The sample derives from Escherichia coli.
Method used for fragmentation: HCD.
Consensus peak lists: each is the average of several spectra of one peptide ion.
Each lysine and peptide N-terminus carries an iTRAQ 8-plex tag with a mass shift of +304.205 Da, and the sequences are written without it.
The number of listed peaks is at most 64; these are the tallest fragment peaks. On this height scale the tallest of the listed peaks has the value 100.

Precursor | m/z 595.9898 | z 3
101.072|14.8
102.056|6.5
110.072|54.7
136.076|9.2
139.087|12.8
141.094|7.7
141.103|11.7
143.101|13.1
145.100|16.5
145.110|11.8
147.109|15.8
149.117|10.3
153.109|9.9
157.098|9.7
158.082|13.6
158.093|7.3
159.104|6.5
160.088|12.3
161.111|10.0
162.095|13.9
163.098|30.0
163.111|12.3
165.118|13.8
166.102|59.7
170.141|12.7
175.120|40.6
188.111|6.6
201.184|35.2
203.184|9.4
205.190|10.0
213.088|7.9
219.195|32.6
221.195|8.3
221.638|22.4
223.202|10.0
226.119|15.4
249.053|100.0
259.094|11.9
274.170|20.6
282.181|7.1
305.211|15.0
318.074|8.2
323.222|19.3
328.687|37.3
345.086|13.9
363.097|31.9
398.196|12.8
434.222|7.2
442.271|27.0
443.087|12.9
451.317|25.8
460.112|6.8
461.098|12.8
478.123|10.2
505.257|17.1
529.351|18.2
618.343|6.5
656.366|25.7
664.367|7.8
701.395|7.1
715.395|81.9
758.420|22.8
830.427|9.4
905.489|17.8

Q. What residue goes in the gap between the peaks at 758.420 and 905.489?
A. For a gap of 147.069, the match is phenylalanine (F), with residue mass 147.068.

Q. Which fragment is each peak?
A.
| m/z | ion |
|---|---|
| 175.120 | y1 +R |
| 529.351 | y5 |
| 701.395 | y7 +GD |
| 758.420 | y8 +G |
| 905.489 | y9 +F |
| 442.271 | b1 +H |
| 221.638 | b1++ |
| 656.366 | b3 +VD |
| 328.687 | b3++ |
| 158.093 | y1-NH3 |
| 101.072 | imm Q |
| 110.072 | imm H |
| 305.211 | cleaved tag |

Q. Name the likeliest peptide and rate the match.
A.
1) HVDPQFGGDGALLR 99%

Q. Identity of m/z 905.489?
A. Ion y9 is the peak at m/z 905.489: the last 9 residues (FGGDGALLR), charge 1+.

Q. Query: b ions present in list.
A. b1 and b3.

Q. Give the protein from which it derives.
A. Maltodextrin glucosidase (malZ, P21517), residues 218 to 231.

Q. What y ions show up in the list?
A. y1, y5, y7, y8 and y9.